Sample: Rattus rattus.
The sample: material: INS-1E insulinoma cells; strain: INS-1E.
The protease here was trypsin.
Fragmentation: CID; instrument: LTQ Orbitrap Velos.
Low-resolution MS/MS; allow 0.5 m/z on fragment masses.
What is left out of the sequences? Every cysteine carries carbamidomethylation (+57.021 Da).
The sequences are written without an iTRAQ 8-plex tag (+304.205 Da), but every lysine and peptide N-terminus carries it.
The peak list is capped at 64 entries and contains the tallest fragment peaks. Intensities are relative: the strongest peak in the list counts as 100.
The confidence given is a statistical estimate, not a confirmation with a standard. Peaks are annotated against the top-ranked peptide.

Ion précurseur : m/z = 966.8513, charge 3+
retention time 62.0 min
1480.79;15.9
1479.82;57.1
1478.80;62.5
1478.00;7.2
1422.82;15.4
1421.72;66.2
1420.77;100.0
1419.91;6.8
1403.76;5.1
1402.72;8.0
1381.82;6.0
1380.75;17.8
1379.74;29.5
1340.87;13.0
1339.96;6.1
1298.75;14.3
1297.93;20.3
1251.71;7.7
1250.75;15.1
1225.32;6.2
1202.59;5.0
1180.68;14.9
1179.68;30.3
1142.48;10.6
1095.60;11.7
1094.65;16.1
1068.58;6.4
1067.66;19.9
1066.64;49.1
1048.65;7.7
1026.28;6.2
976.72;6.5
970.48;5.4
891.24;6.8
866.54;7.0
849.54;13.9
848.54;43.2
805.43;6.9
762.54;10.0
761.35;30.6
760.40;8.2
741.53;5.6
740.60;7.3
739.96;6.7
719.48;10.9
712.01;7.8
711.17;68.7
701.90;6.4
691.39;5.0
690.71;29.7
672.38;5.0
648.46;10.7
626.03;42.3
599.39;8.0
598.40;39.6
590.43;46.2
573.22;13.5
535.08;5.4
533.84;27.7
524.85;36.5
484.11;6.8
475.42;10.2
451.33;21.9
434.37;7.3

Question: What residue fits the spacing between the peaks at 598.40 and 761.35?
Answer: Observed difference: 162.95. Matching residue: tyrosine (Y). Residue mass: 163.06.

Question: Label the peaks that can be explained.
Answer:
451.33 y1
533.84 b7++
590.43 b8++
598.40 y2
599.39 y2 isotope
626.03 b9++
648.46 b3
690.71 b10++
711.17 y9++
719.48 b4
739.96 b11++
760.40 y10++
761.35 y3
762.54 y3 isotope
848.54 y4
849.54 y4 isotope
866.54 b5
976.72 b15++
1026.28 b16++
1048.65 b7-H2O
1066.64 b7
1067.66 b7 isotope
1094.65 y6
1095.60 y6 isotope
1179.68 b8
1180.68 b8 isotope
1250.75 b9
1251.71 b9 isotope
1379.74 b10
1380.75 b10 isotope
1402.72 y9-H2O
1420.77 y9
1421.72 y9 isotope
1478.80 b11
1479.82 b11 isotope

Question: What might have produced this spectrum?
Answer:
  ETLAM[Oxidation]TVLAEVPTQM[Oxidation]VSYFK (confidence 0.99)

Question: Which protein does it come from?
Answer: Copine-1 (Cpne1, D4A1R8, Rattus norvegicus), residues 494 to 513.

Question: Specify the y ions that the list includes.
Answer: y1, y2, y3, y4, y6, y9 and y10.

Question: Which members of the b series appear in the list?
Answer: b3, b4, b5, b7, b8, b9, b10, b11, b15 and b16.